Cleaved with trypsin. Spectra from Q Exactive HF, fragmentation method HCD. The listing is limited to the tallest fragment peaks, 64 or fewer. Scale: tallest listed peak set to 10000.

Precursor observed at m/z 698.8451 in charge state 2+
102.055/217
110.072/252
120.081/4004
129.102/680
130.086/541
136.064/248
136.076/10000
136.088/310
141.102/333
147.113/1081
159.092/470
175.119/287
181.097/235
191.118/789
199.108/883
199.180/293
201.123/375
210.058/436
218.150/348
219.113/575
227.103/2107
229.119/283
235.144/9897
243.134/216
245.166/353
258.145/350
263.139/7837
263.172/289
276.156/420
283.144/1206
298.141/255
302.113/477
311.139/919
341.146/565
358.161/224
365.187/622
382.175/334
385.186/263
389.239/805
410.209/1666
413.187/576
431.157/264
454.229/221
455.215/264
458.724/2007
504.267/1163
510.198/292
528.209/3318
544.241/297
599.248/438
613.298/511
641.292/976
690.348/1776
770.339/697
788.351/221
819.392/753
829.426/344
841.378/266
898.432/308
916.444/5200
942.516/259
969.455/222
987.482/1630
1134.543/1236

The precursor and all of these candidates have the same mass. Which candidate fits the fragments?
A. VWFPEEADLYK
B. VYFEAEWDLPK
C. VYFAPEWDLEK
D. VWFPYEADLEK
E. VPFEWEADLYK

C, namely VYFAPEWDLEK. Matches among the b and y ions: 2 for A, 5 for B, 12 for C, 4 for D and 2 for E.

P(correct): 0.99
Explained peaks: 147.113 y1, 276.156 y2, 389.239 y3, 504.267 y4, 690.348 y5, 819.392 y6, 916.444 y7, 458.724 y7++, 987.482 y8, 1134.543 y9, 263.139 b2, 410.209 b3, 129.102 y1-H2O, 130.086 y1-NH3, 258.145 y2-H2O, 898.432 y7-H2O, 235.144 a2, 191.118 int(FA-CO), 199.108 int(PE-CO), 201.123 int(DL-CO), 219.113 int(FA), 227.103 int(PE), 229.119 int(DL), 243.134 int(LE), 283.144 int(YF-CO), 298.141 int(APE), 302.113 int(WD), 311.139 int(YF), 358.161 int(DLE), 382.175 int(YFA), 431.157 int(EWD), 528.209 int(PEWD), 544.241 int(EWDL), 641.292 int(PEWDL), 770.339 int(PEWDLE), 102.055 E immonium, 120.081 F immonium, 136.076 Y immonium, 159.092 W immonium